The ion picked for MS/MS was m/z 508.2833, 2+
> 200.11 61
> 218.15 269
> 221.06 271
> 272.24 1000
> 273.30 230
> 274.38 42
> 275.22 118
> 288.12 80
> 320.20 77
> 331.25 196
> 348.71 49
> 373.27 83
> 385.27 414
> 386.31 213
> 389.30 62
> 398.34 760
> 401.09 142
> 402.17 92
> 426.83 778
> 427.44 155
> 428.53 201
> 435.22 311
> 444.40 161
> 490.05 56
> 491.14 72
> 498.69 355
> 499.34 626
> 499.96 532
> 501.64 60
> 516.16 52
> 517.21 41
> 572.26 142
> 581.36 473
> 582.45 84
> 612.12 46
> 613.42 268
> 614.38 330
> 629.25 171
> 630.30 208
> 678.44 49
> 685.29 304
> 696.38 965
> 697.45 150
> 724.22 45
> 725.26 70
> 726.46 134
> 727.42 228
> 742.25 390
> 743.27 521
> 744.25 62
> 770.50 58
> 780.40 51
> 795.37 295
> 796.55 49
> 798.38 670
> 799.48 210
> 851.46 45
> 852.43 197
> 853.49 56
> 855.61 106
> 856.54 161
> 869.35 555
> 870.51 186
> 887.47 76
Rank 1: YGVDHLIAK - 0.99
Monoisotopic mass: 1014.5498 Da; Matched intensity: 54%; Cleavages seen: 8 of 8; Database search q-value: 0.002; Protein: Formate acetyltransferase (SAMN02745229_02783, A0A1M5ZWD1); Organism: Butyrivibrio fibrisolvens; Neutral mass: 1014.552 Da; Cleavage: one end was not made by the enzyme; Stretches of unproven order: none
Fragment annotation: y2-H2O at 200.11; y2 at 218.15; b2 at 221.06; b3 at 320.20; y3 at 331.25; y6(2+) at 348.71; y7(2+) at 398.34; y8(2+) at 426.83; b4 or b8(2+) at 435.22; y4 at 444.40; p-H2O(2+) at 499.34; b5 at 572.26; y5 at 581.36; y5 13C at 582.45; y6-H2O at 678.44; b6 at 685.29; y6 at 696.38; y6 13C at 697.45; b7-H2O at 780.40; y7 at 795.37; y7 13C at 796.55; b7 at 798.38; b7 13C at 799.48; b8-H2O at 851.46; y8 at 852.43; y8 13C at 853.49; b8 at 869.35; b8 13C at 870.51

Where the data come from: Conditions of this sample: medium: YCFA medium. Protease: trypsin. Fragmented using CID. MS2 resolution: low (0.5 m/z tolerance).